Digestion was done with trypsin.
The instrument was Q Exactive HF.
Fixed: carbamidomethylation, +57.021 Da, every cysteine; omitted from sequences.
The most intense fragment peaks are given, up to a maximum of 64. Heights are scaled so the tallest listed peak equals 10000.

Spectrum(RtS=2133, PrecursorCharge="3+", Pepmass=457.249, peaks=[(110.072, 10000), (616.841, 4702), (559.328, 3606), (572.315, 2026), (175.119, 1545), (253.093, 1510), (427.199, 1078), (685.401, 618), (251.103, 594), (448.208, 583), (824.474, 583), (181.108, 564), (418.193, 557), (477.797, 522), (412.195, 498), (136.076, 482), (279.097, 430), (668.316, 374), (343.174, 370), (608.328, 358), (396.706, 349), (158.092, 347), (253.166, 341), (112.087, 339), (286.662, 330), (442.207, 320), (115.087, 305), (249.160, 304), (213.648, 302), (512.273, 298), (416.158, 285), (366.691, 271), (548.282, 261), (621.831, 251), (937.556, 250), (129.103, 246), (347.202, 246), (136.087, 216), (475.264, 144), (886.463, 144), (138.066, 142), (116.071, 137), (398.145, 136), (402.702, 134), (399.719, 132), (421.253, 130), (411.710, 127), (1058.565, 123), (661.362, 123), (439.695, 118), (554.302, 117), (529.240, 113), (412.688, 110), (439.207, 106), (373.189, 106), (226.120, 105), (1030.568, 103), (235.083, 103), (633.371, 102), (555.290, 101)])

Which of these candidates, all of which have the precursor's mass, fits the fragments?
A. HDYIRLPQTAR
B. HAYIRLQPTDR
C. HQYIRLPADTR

A; HDYIRLPQTAR. Match counts for b and y ions: 16 for A, 2 for B and 2 for C.

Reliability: 99%
Fragment annotation: 110.072 imm(H); 112.087 imm(R-NH3); 136.076 imm(Y); 158.092 y1-NH3; 175.119 y1; 226.120 int. PQ; 235.083 b2-H2O; 251.103 int. DY-CO; 253.093 b2; 279.097 int. DY; 286.662 y5 2+; 343.174 b5 2+; 347.202 y3; 398.145 b3-H2O; 399.719 b6 2+; 416.158 b3; 421.253 y7 2+; 475.264 y4; 477.797 y8 2+; 512.273 b8 2+; 529.240 b4; 548.282 int. DYIR; 554.302 y5-H2O; 555.290 y5-NH3; 559.328 y9 2+; 572.315 y5; 608.328 y10-NH3 2+; 616.841 y10 2+; 668.316 b5-NH3; 685.401 y6; 824.474 y7-NH3; 937.556 y8-NH3